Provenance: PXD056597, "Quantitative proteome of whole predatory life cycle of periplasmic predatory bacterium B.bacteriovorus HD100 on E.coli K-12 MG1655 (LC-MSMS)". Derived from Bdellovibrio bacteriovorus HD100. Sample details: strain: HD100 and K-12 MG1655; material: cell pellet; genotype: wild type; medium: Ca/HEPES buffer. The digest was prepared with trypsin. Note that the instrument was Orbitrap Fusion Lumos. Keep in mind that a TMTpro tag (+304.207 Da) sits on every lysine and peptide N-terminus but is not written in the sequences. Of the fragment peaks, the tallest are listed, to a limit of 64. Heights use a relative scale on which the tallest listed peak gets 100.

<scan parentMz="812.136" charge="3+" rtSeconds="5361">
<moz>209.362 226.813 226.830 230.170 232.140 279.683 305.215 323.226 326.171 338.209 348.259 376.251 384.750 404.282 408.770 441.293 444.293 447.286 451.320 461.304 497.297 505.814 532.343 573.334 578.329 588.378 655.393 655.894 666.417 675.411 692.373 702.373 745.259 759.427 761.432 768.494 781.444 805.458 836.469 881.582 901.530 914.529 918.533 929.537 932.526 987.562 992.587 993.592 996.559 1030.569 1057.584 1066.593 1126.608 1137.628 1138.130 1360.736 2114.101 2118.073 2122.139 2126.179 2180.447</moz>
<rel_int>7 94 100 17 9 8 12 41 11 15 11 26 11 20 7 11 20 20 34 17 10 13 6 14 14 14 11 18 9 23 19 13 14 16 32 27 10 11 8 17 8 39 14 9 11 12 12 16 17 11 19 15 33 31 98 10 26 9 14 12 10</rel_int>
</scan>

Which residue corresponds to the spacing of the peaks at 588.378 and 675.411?
Here the gap is 87.033, a match for serine (S) with its residue mass of 87.032.

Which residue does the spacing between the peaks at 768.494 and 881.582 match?
The match is leucine or isoleucine (L/I): gap 113.088, residue mass 113.084.

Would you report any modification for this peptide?
Modifications to report: none.

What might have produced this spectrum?
1. VGPPIIEEFGVFGISHK (prob. 99%)

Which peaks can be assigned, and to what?
305.215 -> tag ion, 338.209 -> y3²⁺, 404.282 -> b1, 451.320 -> y1, 461.304 -> b2, 588.378 -> y2, 675.411 -> y3, 768.494 -> b5, 881.582 -> b6, 987.562 -> y15²⁺, 992.587 -> y6

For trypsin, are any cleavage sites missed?
None present.

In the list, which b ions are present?
b1, b2, b5 and b6.

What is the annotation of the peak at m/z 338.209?
The peak at m/z 338.209 belongs to y3²⁺, i.e. the last 3 residues (SHK), charge 2+.